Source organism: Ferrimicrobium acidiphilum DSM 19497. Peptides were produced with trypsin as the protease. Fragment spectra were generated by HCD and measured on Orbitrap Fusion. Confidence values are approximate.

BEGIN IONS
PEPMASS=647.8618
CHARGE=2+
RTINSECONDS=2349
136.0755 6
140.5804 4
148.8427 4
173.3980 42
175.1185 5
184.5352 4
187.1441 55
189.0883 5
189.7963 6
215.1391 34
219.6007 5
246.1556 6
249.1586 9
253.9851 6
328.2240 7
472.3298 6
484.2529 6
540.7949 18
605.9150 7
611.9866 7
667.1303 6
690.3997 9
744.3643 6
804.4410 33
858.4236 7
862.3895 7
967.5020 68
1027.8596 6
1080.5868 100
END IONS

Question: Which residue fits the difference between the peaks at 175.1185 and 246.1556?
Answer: The separation is 71.0371, consistent with alanine (A) at residue mass 71.0371.

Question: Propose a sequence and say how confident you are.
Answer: {"TILYNW[+31.9898]LIAR": 0.90}

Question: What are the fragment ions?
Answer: 136.08 immonium Y; 175.12 y(1); 187.14 a(2); 215.14 b(2); 246.16 y(2); 328.22 b(3); 472.33 y(4); 484.25 y(7)^2+; 540.79 y(8)^2+; 690.40 y(5); 804.44 y(6); 967.50 y(7); 1080.59 y(8)